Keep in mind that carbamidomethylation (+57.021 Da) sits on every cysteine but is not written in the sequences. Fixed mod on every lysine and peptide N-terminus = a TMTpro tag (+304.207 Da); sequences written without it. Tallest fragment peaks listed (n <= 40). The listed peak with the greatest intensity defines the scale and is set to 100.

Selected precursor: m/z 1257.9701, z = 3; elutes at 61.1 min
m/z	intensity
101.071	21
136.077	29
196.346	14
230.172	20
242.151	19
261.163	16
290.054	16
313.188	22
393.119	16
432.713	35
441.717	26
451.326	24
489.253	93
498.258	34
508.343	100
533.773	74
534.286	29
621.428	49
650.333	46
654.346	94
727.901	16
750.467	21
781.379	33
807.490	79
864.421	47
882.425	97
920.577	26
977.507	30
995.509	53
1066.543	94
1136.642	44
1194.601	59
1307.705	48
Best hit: SEEMTLAQLFLQSEAAYCCVSELGELGK
Reliability: 99%
Modifications: only the fixed ones; Chemical formula: C151[13C]14H265N35[15N]4O54S3; Precursor mass error: +4.8 ppm; Backbone bonds with an ion: 14 of 27; From protein: V-type proton ATPase 116 kDa subunit a 1 (Atp6v0a1, Q9Z1G4); Location: 7-34; Neutral mass: 3770.888 Da; Stretches of unproven order: S1-E3, F10-V20, S21-E22
Labelled peaks:
451.33  y(1)
508.34  y(2)
621.43  y(3)
750.47  y(4)
807.49  y(5)
920.58  y(6)
1136.64  y(8)
650.33  b(3)
781.38  b(4)
882.43  b(5)
995.51  b(6)
1066.54  b(7)
1194.60  b(8)
1307.71  b(9)
864.42  b(5)-H2O
977.51  b(6)-H2O
242.15  int(QL)
261.16  int(LF)
313.19  int(LAQ)
101.07  immonium Q
136.08  immonium Y

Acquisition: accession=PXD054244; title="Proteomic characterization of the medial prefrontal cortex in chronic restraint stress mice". Sample origin: Mus musculus. Enzyme used for proteolysis: trypsin. Acquired on Orbitrap Fusion Lumos.